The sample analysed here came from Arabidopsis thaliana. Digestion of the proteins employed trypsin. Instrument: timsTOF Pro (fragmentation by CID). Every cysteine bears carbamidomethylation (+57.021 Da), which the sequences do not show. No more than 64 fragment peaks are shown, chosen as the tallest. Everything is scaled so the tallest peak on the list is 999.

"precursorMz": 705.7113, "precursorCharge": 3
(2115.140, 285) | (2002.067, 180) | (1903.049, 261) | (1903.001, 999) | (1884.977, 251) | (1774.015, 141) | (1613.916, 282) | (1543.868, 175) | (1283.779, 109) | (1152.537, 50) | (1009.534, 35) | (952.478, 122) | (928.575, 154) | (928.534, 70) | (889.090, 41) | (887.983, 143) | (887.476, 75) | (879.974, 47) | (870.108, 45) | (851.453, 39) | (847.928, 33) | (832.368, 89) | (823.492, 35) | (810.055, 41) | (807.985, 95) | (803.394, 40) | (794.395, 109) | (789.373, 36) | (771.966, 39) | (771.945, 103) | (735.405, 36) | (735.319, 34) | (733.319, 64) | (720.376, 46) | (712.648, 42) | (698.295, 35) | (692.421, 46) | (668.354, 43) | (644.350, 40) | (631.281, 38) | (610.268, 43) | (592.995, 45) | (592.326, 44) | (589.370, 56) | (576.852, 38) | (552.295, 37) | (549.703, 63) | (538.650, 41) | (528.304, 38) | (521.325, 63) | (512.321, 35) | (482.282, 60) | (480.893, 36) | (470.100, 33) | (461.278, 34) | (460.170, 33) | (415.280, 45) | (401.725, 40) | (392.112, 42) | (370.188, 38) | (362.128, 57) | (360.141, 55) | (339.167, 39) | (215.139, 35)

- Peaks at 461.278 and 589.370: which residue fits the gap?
  Between the peaks lies a gap of 128.092, matching lysine (K), for which the residue mass is 128.095.

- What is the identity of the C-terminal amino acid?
  Lysine, written K.

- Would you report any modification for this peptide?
  No, there is none to report.

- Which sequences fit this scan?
  IVECACVIELPELKGKEK
Conf.: 99%

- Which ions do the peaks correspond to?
  392.11: int(CAC), 461.28: y4, 512.32: y9-H2O^2, 521.33: y9^2, 576.85: y10-H2O^2, 589.37: y5, 733.32: b6, 771.95: y13^2, 832.37: b7, 847.93: b15-NH3^2, 887.48: y15^2, 887.98: y15^2 iso1, 928.58: y8, 1283.78: y11, 1613.92: y14, 1884.98: y16-H2O, 1903.00: y16, 2002.07: y17, 2115.14: parent